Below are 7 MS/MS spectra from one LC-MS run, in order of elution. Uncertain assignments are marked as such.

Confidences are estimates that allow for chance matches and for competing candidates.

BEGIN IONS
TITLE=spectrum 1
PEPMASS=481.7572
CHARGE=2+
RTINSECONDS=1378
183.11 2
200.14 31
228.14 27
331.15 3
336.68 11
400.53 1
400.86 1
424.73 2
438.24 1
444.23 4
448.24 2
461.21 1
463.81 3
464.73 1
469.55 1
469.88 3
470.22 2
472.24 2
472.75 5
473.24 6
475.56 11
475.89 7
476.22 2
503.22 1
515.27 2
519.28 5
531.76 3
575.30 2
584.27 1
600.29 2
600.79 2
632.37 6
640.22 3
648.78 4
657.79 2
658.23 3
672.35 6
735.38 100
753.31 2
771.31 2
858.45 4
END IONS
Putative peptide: NICIATAEK (confidence 0.99)
Protein: Metabotropic glutamate receptor 3 (GRM3, Q14832)
Protein's organism: Homo sapiens
Observed mass: 961.500 Da
Fragment ions:
448.24  y4
519.28  y5
632.37  y6
735.38  y7
424.73  y8²⁺
228.14  b2
331.15  b3
444.23  b4
515.27  b5
200.14  a2
472.75  parent-H2O²⁺
473.24  parent-NH3²⁺

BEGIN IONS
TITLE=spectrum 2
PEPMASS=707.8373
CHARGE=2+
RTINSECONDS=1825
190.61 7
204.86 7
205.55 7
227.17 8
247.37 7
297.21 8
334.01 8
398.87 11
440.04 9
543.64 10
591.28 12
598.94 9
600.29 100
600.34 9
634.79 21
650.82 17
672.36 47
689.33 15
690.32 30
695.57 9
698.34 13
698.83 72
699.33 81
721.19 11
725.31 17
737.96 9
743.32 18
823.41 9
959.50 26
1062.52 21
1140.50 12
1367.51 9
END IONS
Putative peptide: NTHCSSLPHYQK (confidence 0.99)
Protein: Matrin-3 (MATR3, P43243)
Protein's organism: Homo sapiens
Observed mass: 1413.660 Da
Fragment ions:
672.36  y5
959.50  y8
1062.52  y9
600.29  y10²⁺
650.82  y11²⁺
743.32  b7
1140.50  b10
634.79  b11²⁺
591.28  y10-H2O²⁺
725.31  b7-H2O
698.83  parent-H2O²⁺
699.33  parent-NH3²⁺

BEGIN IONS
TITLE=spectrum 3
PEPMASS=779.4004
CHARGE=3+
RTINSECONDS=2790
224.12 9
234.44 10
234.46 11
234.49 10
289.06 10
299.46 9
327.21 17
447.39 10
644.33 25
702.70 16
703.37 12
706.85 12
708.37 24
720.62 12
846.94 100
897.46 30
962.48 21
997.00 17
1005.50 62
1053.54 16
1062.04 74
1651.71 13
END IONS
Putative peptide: NVLSETPAICPPQNTENQRPK (confidence 0.60)
Observed mass: 2335.179 Da
Fragment ions:
846.94  y15²⁺
897.46  y16²⁺
1005.50  y18²⁺
1062.04  y19²⁺
708.37  y19³⁺
327.21  b3
644.33  b6

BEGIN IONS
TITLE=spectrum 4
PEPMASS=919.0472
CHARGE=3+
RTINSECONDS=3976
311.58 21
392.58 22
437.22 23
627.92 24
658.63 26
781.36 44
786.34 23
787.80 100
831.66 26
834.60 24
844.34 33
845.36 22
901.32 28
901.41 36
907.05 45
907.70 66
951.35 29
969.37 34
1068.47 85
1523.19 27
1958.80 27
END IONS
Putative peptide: unassigned
Observed mass: 2754.120 Da

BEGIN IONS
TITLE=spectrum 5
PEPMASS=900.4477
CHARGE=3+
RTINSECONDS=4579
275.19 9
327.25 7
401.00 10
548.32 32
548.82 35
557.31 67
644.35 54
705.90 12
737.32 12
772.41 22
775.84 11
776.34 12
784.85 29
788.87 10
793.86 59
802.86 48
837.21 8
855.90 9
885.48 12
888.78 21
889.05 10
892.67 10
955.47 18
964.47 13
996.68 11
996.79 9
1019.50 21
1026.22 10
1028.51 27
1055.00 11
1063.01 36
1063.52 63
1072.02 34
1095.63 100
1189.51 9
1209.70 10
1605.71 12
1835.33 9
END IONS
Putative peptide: SQPHS(ph)PTSSLTSGGSLPLLQSPPSTR (confidence 0.25); S(ph)QPHSPTSSLTSGGSLPLLQSPPSTR (confidence 0.15)
These differ only in where the modification sits.
Observed mass: 2698.321 Da
Fragment ions (best match):
557.31  y5
644.35  y6
772.41  y7
1095.63  y10
548.32  y10²⁺
802.86  b16²⁺
964.47  b19²⁺
1028.51  b20²⁺
1072.02  b21²⁺
737.32  b15-H2O²⁺
793.86  b16-H2O²⁺
955.47  b19-H2O²⁺
1019.50  b20-H2O²⁺
1063.01  b21-H2O²⁺
1063.52  b21-NH3²⁺
548.82  y10²⁺+i

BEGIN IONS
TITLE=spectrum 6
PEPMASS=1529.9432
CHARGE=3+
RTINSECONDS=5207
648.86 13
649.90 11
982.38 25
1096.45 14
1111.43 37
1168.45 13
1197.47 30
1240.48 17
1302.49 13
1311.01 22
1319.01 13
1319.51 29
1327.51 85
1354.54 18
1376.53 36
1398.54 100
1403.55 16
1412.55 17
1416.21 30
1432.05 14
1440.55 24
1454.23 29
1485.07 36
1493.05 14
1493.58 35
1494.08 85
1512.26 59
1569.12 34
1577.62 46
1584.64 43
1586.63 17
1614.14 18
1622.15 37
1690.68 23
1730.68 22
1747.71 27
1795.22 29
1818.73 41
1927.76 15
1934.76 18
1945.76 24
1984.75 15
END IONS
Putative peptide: QVNYNDGSQEDRDWQDDQSDNQSDYSVASEEGDEDFDER isolated at M+1 (confidence 0.50); QVN(deam)YNDGSQEDRDWQDDQSDNQSDYSVASEEGDEDFDER (confidence 0.10); QVNYN(deam)DGSQEDRDWQDDQSDNQSDYSVASEEGDEDFDER (confidence 0.10); Q(deam)VNYNDGSQEDRDWQDDQSDNQSDYSVASEEGDEDFDER (confidence 0.10)
Deamidation and a 13C precursor both add about 1 Da.
Protein: Chromodomain-helicase-DNA-binding protein 4 (CHD4, Q14839)
Protein's organism: Homo sapiens
Observed mass: 4586.808 Da (M+1 peak)
Fragment ions (best match):
982.38  y8
1111.43  y9
1240.48  y10
1327.51  y11
1398.54  y12
1584.64  y14
1747.71  y15
1096.45  y19²⁺
1197.47  y21²⁺
1319.01  y23²⁺
1376.53  y24²⁺
1440.55  y25²⁺
1984.75  y34²⁺
1730.68  y15-NH3
1432.05  y25-NH3²⁺
1690.68  b14-NH3
1818.73  b15-NH3
1311.01  b22-NH3²⁺
1354.54  b23-NH3²⁺
1493.58  b25-NH3²⁺
1586.63  b27-NH3²⁺
1622.15  b28-NH3²⁺
1319.51  y23²⁺+i
1494.08  b25-NH3²⁺+i

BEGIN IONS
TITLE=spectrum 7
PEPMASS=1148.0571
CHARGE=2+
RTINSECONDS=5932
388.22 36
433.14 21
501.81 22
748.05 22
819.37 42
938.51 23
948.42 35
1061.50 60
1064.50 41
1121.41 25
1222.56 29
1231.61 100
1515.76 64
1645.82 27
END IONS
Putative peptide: ISYTDAEGNLGLLENVCDPSGK (confidence 0.90)
Protein: WD repeat and HMG-box DNA-binding protein 1 (WDHD1, O75717)
Protein's organism: Homo sapiens
Observed mass: 2294.100 Da
Fragment ions:
388.22  y4
819.37  y8
948.42  y9
1061.50  y10
1231.61  y12
1515.76  y15
1064.50  b10

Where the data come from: Source species: Homo sapiens. The sample: strain: HEK293F; material: purified mGlu3-beta-arrestin1-scFv30 protein complex; genotype: co-expression of FLAG-mGlu3, beta-arrestin1-scFv30 and GRK2; medium: SMM293-TII expression medium; time: 48 h post-transfection; extract: Fe-NTA phosphopeptide enrichment of tryptic digest. The digestion used trypsin. Which instrument and fragmentation? Orbitrap Fusion and CID.